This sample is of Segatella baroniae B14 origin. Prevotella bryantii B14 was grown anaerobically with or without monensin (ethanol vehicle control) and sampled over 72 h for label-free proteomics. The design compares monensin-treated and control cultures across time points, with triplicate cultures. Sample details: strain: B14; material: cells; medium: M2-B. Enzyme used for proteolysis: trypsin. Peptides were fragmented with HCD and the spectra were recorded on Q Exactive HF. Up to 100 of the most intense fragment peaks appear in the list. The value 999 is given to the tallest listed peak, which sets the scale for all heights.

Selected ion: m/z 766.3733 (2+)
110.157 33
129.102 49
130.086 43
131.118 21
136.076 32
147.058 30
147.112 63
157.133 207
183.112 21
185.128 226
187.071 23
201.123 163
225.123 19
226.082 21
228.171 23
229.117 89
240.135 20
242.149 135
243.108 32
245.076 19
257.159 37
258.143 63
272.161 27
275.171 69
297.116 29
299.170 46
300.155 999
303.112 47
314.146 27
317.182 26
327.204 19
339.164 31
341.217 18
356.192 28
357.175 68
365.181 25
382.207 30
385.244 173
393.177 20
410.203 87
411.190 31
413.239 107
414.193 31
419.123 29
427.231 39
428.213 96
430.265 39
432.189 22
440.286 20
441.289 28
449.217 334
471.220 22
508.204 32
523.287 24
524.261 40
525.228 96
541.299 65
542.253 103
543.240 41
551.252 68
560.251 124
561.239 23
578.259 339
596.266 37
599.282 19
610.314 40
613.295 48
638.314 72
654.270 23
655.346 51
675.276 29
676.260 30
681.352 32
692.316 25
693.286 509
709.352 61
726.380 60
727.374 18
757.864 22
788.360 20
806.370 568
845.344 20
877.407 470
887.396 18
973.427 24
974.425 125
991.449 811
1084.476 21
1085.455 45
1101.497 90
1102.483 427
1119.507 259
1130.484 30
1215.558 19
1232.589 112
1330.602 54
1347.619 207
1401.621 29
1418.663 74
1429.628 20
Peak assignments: {"129.102": "y1-18", "130.086": "y1-17", "147.112": "y1", "157.133": "a2", "185.128": "b2", "187.071": "internal AD", "201.123": "internal DL-28", "229.117": "internal DL", "242.149": "internal LQ", "243.108": "internal QN", "245.076": "internal DE", "257.159": "y2-18", "258.143": "y2-17", "272.161": "a3", "275.171": "y2", "299.170": "internal NAL", "300.155": "b3", "303.112": "internal C(+71.04)Q", "314.146": "internal QNA", "356.192": "internal LQN", "357.175": "internal DLQ", "385.244": "a4", "413.239": "b4", "419.123": "internal DEC(+71.04)", "427.231": "internal LQNA", "428.213": "internal ADLQ", "432.189": "y3-17", "449.217": "y3", "471.220": "internal DLQN", "523.287": "b5-18", "541.299": "b5", "551.252": "y9-18^2+", "560.251": "y4-18", "578.259": "y4", "638.314": "b6-17", "655.346": "b6", "675.276": "y5-18", "676.260": "y5-17", "693.286": "y5", "709.352": "b7-17", "726.380": "b7", "757.864": "precursor-17^2+", "788.360": "y6-18", "806.370": "y6", "877.407": "y7", "974.425": "y8-17", "991.449": "y8", "1101.497": "y9-18", "1102.483": "y9-17", "1119.507": "y9", "1215.558": "y10-17", "1232.589": "y10", "1330.602": "y11-17", "1347.619": "y11", "1401.621": "y12-17", "1418.663": "y12"}
Putative peptide: IADLQNALDEC(+71.04)QK - 90%
Share of listed intensity explained: 85%; Source protein: Putative immunoreactive 43 kDa antigen PG32 (PBR_2501, D8DZE1); Precursor neutral mass: 1530.732 Da; Stretches of unproven order: none